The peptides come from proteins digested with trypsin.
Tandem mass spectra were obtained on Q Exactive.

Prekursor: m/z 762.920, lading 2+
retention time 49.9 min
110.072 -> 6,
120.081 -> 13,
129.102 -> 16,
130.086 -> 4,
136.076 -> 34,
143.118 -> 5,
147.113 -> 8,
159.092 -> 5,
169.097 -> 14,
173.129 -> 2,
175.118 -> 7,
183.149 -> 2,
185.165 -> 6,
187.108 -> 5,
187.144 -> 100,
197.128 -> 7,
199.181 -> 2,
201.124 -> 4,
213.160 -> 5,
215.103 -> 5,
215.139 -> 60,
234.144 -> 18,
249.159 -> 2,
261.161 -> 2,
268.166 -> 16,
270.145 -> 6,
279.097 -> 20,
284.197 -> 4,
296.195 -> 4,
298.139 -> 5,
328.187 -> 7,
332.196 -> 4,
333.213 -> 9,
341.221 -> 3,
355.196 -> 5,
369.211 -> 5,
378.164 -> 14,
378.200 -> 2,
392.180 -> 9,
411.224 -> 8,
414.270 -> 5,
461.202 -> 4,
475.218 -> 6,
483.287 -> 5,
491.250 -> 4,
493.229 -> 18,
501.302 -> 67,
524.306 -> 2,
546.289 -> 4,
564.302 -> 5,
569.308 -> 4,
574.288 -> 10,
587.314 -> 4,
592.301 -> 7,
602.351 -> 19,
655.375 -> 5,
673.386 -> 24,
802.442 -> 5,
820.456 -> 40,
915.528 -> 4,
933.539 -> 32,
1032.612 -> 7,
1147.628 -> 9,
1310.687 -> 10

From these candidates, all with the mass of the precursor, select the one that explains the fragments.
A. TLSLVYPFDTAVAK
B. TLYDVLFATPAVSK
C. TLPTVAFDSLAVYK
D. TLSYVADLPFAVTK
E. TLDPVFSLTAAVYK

Option B. The b and y ion matches total 3 for A, 15 for B, 3 for C, 4 for D and 3 for E.

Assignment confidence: 99%
Peak assignments: 147.113 [y1] | 234.144 [y2] | 333.213 [y3] | 501.302 [y5] | 602.351 [y6] | 673.386 [y7] | 820.456 [y8] | 933.539 [y9] | 1032.612 [y10] | 1147.628 [y11] | 1310.687 [y12] | 215.139 [b2] | 378.200 [b3] | 493.229 [b4] | 592.301 [b5] | 129.102 [y1-H2O] | 130.086 [y1-NH3] | 655.375 [y7-H2O] | 802.442 [y8-H2O] | 915.528 [y9-H2O] | 197.128 [b2-H2O] | 475.218 [b4-H2O] | 574.288 [b5-H2O] | 187.144 [a2] | 564.302 [a5] | 169.097 [internal PA] | 185.165 [internal VL-CO] | 187.108 [internal VS] | 213.160 [internal VL] | 215.103 [internal DV] | 261.161 [internal LF] | 268.166 [internal PAV] | 270.145 [internal ATP] | 279.097 [internal YD] | 328.187 [internal DVL] | 332.196 [internal LFA] | 355.196 [internal PAVS] | 369.211 [internal TPAV] | 378.164 [internal YDV] | 392.180 [internal LYD] | 491.250 [internal LYDV] | 120.081 [Imm-F] | 136.076 [Imm-Y]